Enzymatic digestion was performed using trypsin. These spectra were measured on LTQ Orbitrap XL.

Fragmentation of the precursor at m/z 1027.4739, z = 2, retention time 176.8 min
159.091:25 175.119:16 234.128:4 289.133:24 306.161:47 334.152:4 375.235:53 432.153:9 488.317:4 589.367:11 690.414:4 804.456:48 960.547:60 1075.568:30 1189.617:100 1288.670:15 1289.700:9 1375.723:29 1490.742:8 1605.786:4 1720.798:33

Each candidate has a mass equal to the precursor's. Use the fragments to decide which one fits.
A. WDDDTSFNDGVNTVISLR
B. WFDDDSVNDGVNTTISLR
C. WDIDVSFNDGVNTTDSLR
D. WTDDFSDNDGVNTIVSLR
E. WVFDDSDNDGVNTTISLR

Option B, WFDDDSVNDGVNTTISLR. Matched b and y fragment ions: 3 for A, 13 for B, 2 for C, 2 for D and 9 for E.

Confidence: almost certain
Labelled peaks: W immonium at 159.091; y1 at 175.119; a2 at 306.161; b2 at 334.152; y3 at 375.235; y4 at 488.317; y5 at 589.367; y6 at 690.414; y7 at 804.456; y9 at 960.547; y10 at 1075.568; y11 at 1189.617; y13 at 1375.723; y14 at 1490.742; y16 at 1720.798